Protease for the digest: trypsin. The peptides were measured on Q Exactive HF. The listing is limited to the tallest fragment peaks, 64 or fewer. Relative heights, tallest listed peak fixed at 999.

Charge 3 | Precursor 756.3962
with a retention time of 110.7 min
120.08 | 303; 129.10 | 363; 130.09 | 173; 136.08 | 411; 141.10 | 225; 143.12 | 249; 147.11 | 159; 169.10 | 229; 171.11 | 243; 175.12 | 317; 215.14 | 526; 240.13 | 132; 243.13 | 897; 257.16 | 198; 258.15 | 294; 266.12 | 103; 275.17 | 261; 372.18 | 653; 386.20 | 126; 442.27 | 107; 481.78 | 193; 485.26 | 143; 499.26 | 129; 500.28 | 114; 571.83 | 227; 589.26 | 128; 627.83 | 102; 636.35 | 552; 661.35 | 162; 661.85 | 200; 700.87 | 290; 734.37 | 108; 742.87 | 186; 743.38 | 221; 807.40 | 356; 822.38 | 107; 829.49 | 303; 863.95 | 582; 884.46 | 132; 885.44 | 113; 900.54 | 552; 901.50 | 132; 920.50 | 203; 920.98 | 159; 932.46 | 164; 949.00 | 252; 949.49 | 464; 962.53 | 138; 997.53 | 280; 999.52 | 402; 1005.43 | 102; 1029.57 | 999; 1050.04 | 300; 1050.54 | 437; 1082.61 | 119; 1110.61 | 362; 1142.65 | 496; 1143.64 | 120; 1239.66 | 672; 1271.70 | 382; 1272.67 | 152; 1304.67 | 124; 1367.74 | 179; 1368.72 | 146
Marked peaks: 175.12 = y_1, 962.53 = y_7, 481.78 = y_7 2+, 661.35 = y_10 2+, 742.87 = y_11 2+, 807.40 = y_12 2+, 863.95 = y_13 2+, 920.50 = y_14 2+, 949.00 = y_15 2+, 999.52 = y_16 2+, 1050.04 = y_17 2+, 169.10 = b_2, 1304.67 = y_10-NH3, 734.37 = y_11-NH3 2+, 141.10 = a_2, 372.18 = internal LEE, 485.26 = internal LEEI, 120.08 = F immonium, 136.08 = Y immonium, 661.85 = y_10 2+ 13C, 949.49 = y_15 2+ 13C, 1050.54 = y_17 2+ 13C
Peptide matches:
1. APTTGIIEYPFDLEEIRFR: very high
Modifications: none; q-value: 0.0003; Residues the ladder does not order: A1-P2, P10-D12, L13-F18